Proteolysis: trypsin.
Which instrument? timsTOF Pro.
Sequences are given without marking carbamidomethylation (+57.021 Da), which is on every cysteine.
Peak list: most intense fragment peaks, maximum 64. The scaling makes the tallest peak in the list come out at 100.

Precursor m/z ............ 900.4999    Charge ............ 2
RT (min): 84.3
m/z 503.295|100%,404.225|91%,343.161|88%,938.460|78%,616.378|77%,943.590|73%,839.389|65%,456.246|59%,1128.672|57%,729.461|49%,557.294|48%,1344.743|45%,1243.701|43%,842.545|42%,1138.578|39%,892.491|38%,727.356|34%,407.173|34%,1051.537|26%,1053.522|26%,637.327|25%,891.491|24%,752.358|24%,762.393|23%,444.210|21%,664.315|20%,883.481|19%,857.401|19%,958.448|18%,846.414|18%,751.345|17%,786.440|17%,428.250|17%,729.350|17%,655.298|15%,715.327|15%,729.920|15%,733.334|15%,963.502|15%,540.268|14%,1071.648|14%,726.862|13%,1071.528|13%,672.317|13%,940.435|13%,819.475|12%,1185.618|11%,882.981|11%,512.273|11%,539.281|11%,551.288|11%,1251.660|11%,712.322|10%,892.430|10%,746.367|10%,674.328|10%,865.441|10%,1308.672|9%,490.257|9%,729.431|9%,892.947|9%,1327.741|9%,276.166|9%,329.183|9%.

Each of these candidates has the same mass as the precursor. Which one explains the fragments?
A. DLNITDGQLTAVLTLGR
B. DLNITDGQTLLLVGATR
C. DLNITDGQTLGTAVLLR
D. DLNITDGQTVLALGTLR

B

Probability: 90%
Not ruled out: DLNLTDGQTLLLVGATR (10%)
Assigned peaks for the first candidate:
276.166,y2 +TR
404.225,y4 +GA
503.295,y5 +V
616.378,y6 +L
729.461,y7 +L
842.545,y8 +L
943.590,y9 +T
1071.648,y10 +Q
1128.672,y11 +G
1243.701,y12 +D
1344.743,y13 +T
786.440,y15(2+) +NI
343.161,b3 +DLN
456.246,b4 +I
557.294,b5 +T
672.317,b6 +D
857.401,b8 +GQ
958.448,b9 +T
1071.528,b10 +L
539.281,b5-H2O
540.268,b5-NH3
655.298,b6-NH3
839.389,b8-H2O
940.435,b9-H2O
1053.522,b10-H2O
428.250,a4
891.491,p-H2O(2+)
329.183,int(NIT)
444.210,int(NITD)